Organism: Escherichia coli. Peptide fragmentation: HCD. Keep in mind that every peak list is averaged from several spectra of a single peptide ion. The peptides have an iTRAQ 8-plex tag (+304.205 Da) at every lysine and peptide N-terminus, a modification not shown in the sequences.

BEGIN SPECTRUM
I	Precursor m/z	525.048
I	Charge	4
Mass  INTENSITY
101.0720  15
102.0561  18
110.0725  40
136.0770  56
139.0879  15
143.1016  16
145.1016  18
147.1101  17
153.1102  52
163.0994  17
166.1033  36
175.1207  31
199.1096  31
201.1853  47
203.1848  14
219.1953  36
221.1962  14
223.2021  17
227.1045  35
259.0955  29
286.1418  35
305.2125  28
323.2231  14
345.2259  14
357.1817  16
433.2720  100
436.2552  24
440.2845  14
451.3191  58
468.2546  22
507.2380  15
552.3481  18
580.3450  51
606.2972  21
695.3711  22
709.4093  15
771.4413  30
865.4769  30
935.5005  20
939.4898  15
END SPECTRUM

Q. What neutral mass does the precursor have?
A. A neutral mass of 2096.163 Da follows from (m/z − 1.00728) × 4.

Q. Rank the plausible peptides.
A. QFIDGLALPEEEK (secure)

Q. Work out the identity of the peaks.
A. immonium Q 101.0720 | immonium E 102.0561 | internal IDG 286.1418 | tag ion 305.2125 | internal DGLA 357.1817 | b1+ 433.2720 | y1+ 451.3191 | y5++ 468.2546 | a2+ 552.3481 | b2+ 580.3450 | y3+ 709.4093 | b5+ 865.4769 | y5+ 935.5005

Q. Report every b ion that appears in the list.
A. b1, b2 and b5.

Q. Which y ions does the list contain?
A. y1, y3 and y5.

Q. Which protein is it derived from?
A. Adenylosuccinate lyase (purB, P0AB89), residues 421 to 433.